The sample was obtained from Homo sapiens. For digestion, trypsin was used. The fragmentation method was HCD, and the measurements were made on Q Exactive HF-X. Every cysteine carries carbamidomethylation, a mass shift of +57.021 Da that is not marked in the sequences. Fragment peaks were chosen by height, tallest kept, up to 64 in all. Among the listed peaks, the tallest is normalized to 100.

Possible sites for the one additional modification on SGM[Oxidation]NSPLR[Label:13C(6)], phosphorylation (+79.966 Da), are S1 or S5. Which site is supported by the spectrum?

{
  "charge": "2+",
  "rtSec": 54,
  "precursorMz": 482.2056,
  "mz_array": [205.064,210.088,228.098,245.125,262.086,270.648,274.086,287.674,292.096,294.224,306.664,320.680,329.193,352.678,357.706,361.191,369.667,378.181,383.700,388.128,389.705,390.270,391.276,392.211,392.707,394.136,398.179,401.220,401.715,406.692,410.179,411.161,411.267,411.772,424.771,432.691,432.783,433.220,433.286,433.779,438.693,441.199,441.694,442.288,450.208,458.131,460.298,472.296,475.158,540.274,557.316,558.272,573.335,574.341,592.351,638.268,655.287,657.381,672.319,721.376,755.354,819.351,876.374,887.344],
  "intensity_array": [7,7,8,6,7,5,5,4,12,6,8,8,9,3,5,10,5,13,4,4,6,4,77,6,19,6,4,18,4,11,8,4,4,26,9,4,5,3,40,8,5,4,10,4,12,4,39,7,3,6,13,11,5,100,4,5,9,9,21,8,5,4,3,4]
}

On the basis of b3 at 292.096, y4 at 558.272 and y5 at 672.319, the site that fits is S5, not S1. Site assignment: S5 (SGM[Oxidation]NS[Phospho]PLR[Label:13C(6)]).

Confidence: 99%
Fragment annotation: y2 (294.224), y3 (391.276), y4 (558.272), y5 (672.319), y6 (819.351), y6 2+ (410.179), y7 (876.374), y7 2+ (438.693), b3 (292.096), y4-H3PO4 (460.298), y5-H3PO4 (574.341), y5-NH3 (655.287), y5-H3PO4 2+ (287.674), y6-H3PO4 (721.376), y6-CH4SO (755.354), y6-H3PO4 2+ (361.191), y6-CH4SO 2+ (378.181), y7-H3PO4 2+ (389.705), y7-CH4SO 2+ (406.692), b3-CH4SO (228.098), b3-H2O (274.086), b4-H2O (388.128), b5-H3PO4 (475.158), precursor-H3PO4 2+ (433.220), precursor-CH4SO 2+ (450.208), int. GM[Oxidation] (205.064), int. M[Oxidation]N (262.086)